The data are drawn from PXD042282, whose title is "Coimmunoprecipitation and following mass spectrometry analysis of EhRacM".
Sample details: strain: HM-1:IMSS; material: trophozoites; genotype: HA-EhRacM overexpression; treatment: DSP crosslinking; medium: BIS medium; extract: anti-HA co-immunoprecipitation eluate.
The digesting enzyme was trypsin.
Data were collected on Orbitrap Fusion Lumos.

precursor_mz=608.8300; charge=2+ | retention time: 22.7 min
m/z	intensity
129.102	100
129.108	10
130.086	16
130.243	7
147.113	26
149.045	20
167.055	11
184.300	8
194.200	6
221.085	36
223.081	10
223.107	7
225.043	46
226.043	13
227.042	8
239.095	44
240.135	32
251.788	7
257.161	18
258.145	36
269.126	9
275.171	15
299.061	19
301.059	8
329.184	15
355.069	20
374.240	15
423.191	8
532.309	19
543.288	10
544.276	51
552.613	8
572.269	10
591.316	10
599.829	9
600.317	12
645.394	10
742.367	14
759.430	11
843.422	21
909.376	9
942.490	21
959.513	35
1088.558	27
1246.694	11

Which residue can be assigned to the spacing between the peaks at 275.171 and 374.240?
The peaks are 99.069 apart, matching valine (V) with residue mass 99.068.

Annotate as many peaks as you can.
y1+ +K at 147.113, y2+ +Q at 275.171, y3+ +V at 374.240, y5+ +GT at 532.309, y6+ +I at 645.394, y7+ +N at 759.430, y9+ +AE at 959.513, y10+ +E at 1088.558, b2+ +KE at 258.145, b3+ +A at 329.184, b5+ +EN at 572.269, b7+ +IG at 742.367, b8+ +T at 843.422, b9+ +V at 942.490, y1-H2O+ at 129.102, y1-NH3+ at 130.086, y2-H2O+ at 257.161, b2-H2O+ at 240.135, a5+ at 544.276, precursor-H2O++ at 599.829, precursor-NH3++ at 600.317

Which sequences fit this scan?
KEAENIGTVQK
Assignment confidence: confident